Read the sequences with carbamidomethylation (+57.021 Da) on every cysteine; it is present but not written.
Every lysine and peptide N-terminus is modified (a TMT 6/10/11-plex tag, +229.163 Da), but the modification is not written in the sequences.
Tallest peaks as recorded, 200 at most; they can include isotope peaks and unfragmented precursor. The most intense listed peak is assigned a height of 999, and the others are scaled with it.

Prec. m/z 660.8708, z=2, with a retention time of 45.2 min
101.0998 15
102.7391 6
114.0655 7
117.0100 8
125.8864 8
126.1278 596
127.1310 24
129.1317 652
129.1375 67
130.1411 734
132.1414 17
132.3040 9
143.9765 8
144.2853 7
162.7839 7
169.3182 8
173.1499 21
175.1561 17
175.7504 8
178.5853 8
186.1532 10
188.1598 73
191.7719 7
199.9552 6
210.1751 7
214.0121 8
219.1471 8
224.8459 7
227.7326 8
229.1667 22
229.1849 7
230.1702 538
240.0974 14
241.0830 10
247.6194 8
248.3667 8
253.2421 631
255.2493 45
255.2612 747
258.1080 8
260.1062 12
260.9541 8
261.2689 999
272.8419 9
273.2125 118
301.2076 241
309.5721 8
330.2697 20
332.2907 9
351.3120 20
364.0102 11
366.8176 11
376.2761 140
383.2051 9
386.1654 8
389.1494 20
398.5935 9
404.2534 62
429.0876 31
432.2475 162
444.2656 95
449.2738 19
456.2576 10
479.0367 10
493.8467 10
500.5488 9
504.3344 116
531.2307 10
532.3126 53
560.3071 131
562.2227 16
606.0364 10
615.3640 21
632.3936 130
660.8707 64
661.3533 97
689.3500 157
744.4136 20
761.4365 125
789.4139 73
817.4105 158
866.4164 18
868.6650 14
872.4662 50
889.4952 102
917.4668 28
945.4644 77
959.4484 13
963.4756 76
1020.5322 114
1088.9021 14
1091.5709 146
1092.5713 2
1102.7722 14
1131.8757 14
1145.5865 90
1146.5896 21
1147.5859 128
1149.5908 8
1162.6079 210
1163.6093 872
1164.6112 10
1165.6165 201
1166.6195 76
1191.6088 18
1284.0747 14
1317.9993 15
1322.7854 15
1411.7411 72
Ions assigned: y1+ +K at 376.2761, y2+ +Q at 504.3344, y3+ +Q at 632.3936, y4+ +E at 761.4365, y5+ +Q at 889.4952, y6+ +M at 1020.5322, b1+ +A at 301.2076, b2+ +M at 432.2475, b3+ +Q at 560.3071, b4+ +E at 689.3500, b5+ +Q at 817.4105, b6+ +Q at 945.4644, y3-NH3+ at 615.3640, y4-NH3+ at 744.4136, y5-NH3+ at 872.4662, a1+ at 273.2125, a2+ at 404.2534, a3+ at 532.3126, a4+ at 661.3533, a5+ at 789.4139, a6+ at 917.4668, p++ at 660.8707, internal QEQ at 386.1654, internal MQE at 389.1494, cleaved tag at 230.1702, reporter ion at 126.1278, reporter ion at 127.1310, reporter ion at 129.1317, reporter ion at 129.1375, reporter ion at 130.1411
Best match: AMQEQQK
Est. probability: 99%
Next best: none close
Mods: only the fixed ones
Elemental formula: C50[13C]8H99N13[15N]2O17S
Calculated mass: 1319.7273 Da
Error: -0.2 ppm
Explained intensity: 48%
Bonds covered: 6 of 6
Organism: Mytilus galloprovincialis
Precursor neutral mass: 1319.727 Da
Order taken from the database: none

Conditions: Material from Mytilus galloprovincialis was analysed. Recorded for this sample: run type: fraction series; material: gills; mixed conditions: control, solvent control (acetone) and TDCPP 10 µg/L at 7 and 28 days; extract: high pH reversed-phase peptide fraction; fraction: fraction 4. The digestion used trypsin. The mass spectrometer was LTQ Orbitrap Elite.